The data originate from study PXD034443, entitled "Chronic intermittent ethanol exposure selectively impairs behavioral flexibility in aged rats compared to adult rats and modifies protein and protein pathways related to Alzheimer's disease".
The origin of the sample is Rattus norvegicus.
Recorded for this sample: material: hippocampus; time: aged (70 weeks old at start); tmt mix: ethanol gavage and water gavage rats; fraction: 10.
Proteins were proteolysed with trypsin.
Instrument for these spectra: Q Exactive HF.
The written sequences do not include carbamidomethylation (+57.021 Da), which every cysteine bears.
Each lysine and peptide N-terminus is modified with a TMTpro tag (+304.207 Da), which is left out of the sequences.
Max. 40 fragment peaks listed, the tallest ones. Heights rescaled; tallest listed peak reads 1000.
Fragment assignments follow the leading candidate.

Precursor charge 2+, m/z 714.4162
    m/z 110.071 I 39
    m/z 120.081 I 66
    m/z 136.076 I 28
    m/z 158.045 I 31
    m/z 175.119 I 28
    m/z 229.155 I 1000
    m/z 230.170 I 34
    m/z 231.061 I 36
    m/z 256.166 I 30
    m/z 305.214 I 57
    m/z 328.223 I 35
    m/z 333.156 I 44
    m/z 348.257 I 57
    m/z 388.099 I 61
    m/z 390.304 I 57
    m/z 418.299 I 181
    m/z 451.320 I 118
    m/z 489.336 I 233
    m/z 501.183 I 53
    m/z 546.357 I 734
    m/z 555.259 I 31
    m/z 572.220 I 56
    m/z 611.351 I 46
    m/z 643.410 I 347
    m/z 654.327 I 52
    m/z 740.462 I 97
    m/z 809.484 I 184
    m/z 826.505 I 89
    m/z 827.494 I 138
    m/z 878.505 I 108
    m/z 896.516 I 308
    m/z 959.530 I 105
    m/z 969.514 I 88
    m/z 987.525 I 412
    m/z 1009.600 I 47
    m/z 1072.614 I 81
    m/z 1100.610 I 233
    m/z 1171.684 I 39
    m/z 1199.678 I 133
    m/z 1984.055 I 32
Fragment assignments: 229.16 y2, 328.22 y3, 418.30 b1, 489.34 b2, 546.36 b3, 643.41 b4, 740.46 b5, 827.49 b6, 987.53 b7, 1100.61 b8, 1199.68 b9, 809.48 b6-H2O, 969.51 b7-H2O, 390.30 a1, 959.53 a7, 1072.61 a8, 1171.68 a9, 555.26 int PPSCI, 654.33 int PPSCIV, 305.21 whole tag
Peptide call: LAGPPSCIVPL
Conf.: 0.99
Other possibilities: none found
Chemical formula: C59[13C]7H111N13[15N]2O17S | Calculated mass: 1426.8179 Da | Precursor mass error: -0.0 ppm | Bonds covered: 9 of 10 | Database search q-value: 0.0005 | Source protein: Serine/threonine-protein kinase PAK 5 (Pak5, D4A280) | Position in protein: 701-711 | Organism: Rattus norvegicus | Specificity: one end was not made by the enzyme